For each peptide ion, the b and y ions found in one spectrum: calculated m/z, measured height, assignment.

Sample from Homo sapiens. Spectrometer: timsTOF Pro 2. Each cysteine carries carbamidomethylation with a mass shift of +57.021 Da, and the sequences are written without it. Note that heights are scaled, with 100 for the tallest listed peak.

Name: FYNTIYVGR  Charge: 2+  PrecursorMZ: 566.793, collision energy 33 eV
[
311.139 22 "b2"
331.209 14 "y3"
425.182 18 "b3"
494.272 25 "y4"
526.230 13 "b4"
607.356 59 "y5"
708.404 56 "y6"
822.447 100 "y7"
985.510 16 "y8"
]

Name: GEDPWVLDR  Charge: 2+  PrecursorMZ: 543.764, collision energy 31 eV
[
290.146 73 "y2"
302.098 44 "b3"
399.151 46 "b4"
403.230 48 "y3"
502.298 95 "y4"
585.230 50 "b5"
684.299 29 "b6"
688.378 100 "y5"
785.430 66 "y6"
797.383 48 "b7"
900.457 34 "y7"
]

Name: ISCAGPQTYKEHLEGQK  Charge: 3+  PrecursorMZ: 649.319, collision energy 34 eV
[
356.193 57 "y6^2"
361.154 51 "b3"
574.320 19 "y5"
616.817 42 "y10^2"
711.378 36 "y6"
729.373 37 "y12^2"
757.884 100 "y13^2"
793.402 54 "y14^2"
815.372 34 "b8"
840.421 29 "y7"
873.417 66 "y15^2"
916.933 46 "y16^2"
968.516 38 "y8"
1585.797 34 "y14"
]

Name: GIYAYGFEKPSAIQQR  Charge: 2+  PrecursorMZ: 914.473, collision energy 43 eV
[
303.178 13 "y2"
334.176 30 "b3"
405.213 41 "b4"
431.236 15 "y3"
544.320 10 "y4"
568.277 26 "b5"
615.357 23 "y5"
625.298 14 "b6"
702.389 10 "y6"
772.366 23 "b7"
799.442 100 "y7"
901.409 18 "b8"
927.537 29 "y8"
1029.504 11 "b9"
1056.580 19 "y9"
1126.557 9 "b10"
1203.648 7 "y10"
1260.670 32 "y11"
1284.626 11 "b12"
1397.710 7 "b13"
1423.733 6 "y12"
1494.770 10 "y13"
1525.769 8 "b14"
1653.827 7 "b15"
]

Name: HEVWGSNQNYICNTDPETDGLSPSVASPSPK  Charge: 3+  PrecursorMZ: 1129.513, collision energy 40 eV
[
366.177 40 "b3"
515.282 65 "y5"
552.257 44 "b4"
586.320 83 "y6"
664.805 71 "b11^2"
801.841 59 "b13^2"
869.473 87 "y9"
909.879 65 "b15^2"
956.505 43 "y10"
958.405 90 "b16^2"
1022.926 100 "b17^2"
1029.968 49 "y20^2"
1126.610 81 "y12"
1130.964 66 "b19^2"
1215.518 29 "b10"
1328.602 53 "b11"
]

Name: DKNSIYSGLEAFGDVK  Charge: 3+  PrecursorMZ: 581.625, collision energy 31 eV
[
244.129 70 "b2"
246.181 9 "y2"
361.208 60 "y3"
418.230 85 "y4"
445.204 61 "b4"
558.288 85 "b5"
565.298 58 "y5"
636.335 80 "y6"
721.352 98 "b6"
765.378 100 "y7"
808.384 93 "b7"
865.405 74 "b8"
935.483 88 "y9"
978.489 43 "b9"
1022.515 12 "y10"
]